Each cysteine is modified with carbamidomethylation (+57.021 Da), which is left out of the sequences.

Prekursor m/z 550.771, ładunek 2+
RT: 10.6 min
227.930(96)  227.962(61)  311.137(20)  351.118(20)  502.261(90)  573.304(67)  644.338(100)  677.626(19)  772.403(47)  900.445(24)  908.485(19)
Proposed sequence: EAGAQAAPETR
Match probability: 99%
Mods: none
Elemental formula: C44H73N15O18
Monoisotopic mass: 1099.5258 Da
Intensity explained: 62%
Bond coverage: 5 of 10
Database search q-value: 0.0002
Species: Heterocephalus glaber
Precursor neutral mass: 1099.527 Da
Residues whose order the peaks leave open: E1-A2, G3-A4, P8-R11
Assigned peaks: y6 644.338, y4 502.261, y5 573.304, y7 772.403, y9 900.445, b4-18 311.137

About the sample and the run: The study covers Mus musculus and Heterocephalus glaber. The study asks how naked mole-rat hearts handle glycogen under anoxia and whether amylase protein is present in naked mole-rat and mouse organs. Heart, liver and brain homogenates from both species were separated by SDS-PAGE, and bands in the expected amylase size ranges were excised and analysed by proteomics to verify amylase. The sample: extract: in-gel tryptic digest. The sample was digested using trypsin. Instrument = Orbitrap Exploris 480; fragmentation = HCD.